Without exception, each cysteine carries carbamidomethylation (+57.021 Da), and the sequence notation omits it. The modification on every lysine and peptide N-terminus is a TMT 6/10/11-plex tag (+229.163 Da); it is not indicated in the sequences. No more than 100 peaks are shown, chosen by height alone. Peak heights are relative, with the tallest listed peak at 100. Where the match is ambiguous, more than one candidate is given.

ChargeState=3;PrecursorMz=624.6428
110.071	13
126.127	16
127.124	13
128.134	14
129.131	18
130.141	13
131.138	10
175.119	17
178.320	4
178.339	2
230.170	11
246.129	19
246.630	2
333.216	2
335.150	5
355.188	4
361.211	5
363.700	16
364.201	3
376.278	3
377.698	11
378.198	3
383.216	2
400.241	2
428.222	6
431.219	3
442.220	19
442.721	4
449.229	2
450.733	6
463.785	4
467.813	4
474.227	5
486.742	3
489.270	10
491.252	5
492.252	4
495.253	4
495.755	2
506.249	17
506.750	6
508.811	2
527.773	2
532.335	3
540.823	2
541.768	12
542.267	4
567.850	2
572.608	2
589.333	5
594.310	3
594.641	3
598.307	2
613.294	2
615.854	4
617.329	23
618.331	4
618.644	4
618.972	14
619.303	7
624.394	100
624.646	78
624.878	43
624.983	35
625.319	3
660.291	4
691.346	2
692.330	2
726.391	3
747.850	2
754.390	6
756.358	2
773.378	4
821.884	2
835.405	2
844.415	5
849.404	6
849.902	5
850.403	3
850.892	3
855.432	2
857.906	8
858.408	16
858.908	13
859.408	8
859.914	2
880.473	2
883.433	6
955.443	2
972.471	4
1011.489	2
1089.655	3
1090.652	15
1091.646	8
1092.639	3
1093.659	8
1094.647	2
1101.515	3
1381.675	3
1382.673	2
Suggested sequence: MQQHEQALADCRR (0.99)
Modifications: only the fixed ones; Calculated monoisotopic mass: 1870.9093 Da; Precursor mass error: -1.5 ppm; Share of listed intensity explained: 60%; Bond coverage: 10 of 12; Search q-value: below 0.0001; Taxon: Homo sapiens; Neutral mass: 1870.907 Da
Interpreted peaks: {"110.071": "H immonium", "126.127": "reporter", "127.124": "reporter", "128.134": "reporter", "129.131": "reporter", "130.141": "reporter", "131.138": "reporter", "175.119": "y1", "230.170": "intact tag", "246.129": "y3++", "246.630": "y3++ iso1", "333.216": "a1", "361.211": "b1", "377.698": "b4++", "378.198": "b4++ iso1", "431.219": "y7++", "442.220": "b5++", "442.721": "b5++ iso1", "474.227": "y3-NH3", "486.742": "y8-NH3++", "489.270": "b2", "491.252": "y3", "495.253": "y8++", "495.755": "y8++ iso1", "506.249": "b6++", "506.750": "b6++ iso1", "541.768": "b7++", "542.267": "b7++ iso1", "589.333": "a3", "598.307": "b8++", "617.329": "b3", "618.331": "b3 iso1", "618.644": "prec-H2O+++", "618.972": "prec-NH3+++", "619.303": "prec-NH3+++ iso1", "624.646": "prec+++", "624.983": "prec+++ iso1", "625.319": "prec+++ iso2", "660.291": "y5-NH3", "691.346": "b10++", "692.330": "y11++", "726.391": "a4", "747.850": "y12-NH3++", "754.390": "b4", "756.358": "y12++", "773.378": "y6-NH3", "844.415": "y7-NH3", "849.404": "b12++", "849.902": "b12++ iso1", "850.403": "b12++ iso2", "855.432": "a5", "883.433": "b5", "972.471": "y8-NH3", "1011.489": "b6", "1101.515": "y9-NH3", "1381.675": "b10", "1382.673": "b10 iso1"}

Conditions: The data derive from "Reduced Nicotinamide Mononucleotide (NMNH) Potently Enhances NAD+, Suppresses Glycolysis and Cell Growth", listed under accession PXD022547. The origin of the sample is Homo sapiens. The sample: material: cultured cells. Proteins were cut into peptides with trypsin. The instrument was Orbitrap Fusion Lumos, and the fragmentation method was HCD.